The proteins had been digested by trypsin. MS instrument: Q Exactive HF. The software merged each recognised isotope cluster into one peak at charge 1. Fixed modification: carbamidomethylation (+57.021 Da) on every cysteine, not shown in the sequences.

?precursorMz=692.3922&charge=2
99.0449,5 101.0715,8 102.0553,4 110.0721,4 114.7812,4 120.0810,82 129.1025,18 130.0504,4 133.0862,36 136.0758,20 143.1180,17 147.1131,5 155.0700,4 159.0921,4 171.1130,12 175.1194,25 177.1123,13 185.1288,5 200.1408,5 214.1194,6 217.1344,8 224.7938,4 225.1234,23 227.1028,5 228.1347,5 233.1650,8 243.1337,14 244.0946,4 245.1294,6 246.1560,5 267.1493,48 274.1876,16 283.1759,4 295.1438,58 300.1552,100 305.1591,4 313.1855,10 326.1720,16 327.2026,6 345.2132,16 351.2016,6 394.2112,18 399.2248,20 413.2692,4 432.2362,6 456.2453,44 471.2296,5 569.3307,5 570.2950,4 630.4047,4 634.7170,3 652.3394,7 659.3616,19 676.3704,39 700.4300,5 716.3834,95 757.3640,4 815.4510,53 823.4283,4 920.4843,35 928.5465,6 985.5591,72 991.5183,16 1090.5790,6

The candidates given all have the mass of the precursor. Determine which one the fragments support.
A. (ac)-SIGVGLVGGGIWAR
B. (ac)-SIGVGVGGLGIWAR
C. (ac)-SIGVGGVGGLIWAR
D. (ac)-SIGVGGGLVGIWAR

The answer is A.

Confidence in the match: 99%
Ions assigned:
102.0553  a1
130.0504  b1
143.1180  int IG-28
159.0921  imm W
171.1130  int IG
175.1194  y1
214.1194  int GVG
225.1234  b2-18
228.1347  int GGI
243.1337  b2
246.1560  y2
300.1552  b3
327.2026  int IGVG
399.2248  b4
432.2362  y3
456.2453  b5
569.3307  b6
659.3616  y6
716.3834  y7
815.4510  y8
928.5465  y9
985.5591  y10